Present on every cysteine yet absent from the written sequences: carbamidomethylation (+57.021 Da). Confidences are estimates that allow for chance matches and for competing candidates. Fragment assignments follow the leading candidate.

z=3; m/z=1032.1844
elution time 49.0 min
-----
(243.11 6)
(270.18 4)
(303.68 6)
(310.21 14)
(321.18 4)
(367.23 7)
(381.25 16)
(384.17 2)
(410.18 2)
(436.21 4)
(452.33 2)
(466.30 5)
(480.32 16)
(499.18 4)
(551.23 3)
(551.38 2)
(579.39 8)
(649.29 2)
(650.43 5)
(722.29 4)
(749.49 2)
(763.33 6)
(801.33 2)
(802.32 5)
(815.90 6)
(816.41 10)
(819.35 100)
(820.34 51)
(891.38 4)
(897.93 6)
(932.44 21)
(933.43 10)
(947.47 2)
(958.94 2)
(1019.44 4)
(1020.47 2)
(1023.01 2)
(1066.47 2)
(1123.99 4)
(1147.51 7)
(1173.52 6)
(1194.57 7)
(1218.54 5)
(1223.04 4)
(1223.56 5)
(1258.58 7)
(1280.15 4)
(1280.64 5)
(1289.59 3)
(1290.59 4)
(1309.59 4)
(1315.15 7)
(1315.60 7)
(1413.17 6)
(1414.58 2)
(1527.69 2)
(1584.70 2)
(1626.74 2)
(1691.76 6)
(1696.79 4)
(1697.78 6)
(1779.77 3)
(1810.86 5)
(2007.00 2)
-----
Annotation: y3 +SSK (321.18) | y4 +D (436.21) | y5 +D (551.23) | y7 +GN (722.29) | y8 +P (819.35) | y8 2+ (410.18) | y9 +I (932.44) | y11 +YV (1194.57) | y12 +D (1309.59) | y16 (1691.76) | y20 2+ (1066.47) | y21 2+ +D (1123.99) | y22 2+ +V (1173.52) | y23 2+ +V (1223.04) | y24 2+ +A (1258.58) | y27 2+ +PVI (1413.17) | b3 +LGV (270.18) | b4 +P (367.23) | b5 +V (466.30) | b6 +I (579.39) | b7 +A (650.43) | b8 +V (749.49) | y8-H2O (801.33) | y8-NH3 (802.32) | PVI internal (310.21) | PVIA internal (381.25) | PVIAV internal (480.32) | PGNDD internal (499.18)
Top hit: LGVPVIAVVDTN(deam)HSPEGVDYVIPGNDDSSK
Posterior probability: 0.75
Runners-up: none found

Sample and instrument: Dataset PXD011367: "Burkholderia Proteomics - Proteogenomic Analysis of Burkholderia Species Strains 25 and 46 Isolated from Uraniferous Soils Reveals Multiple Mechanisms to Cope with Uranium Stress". The sample was prepared from Burkholderia sp. H5.7(2011). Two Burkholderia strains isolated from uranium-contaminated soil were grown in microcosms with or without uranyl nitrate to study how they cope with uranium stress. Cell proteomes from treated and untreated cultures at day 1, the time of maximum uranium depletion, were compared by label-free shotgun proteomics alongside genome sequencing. The digesting enzyme was trypsin. Acquisition instrument: Q Exactive.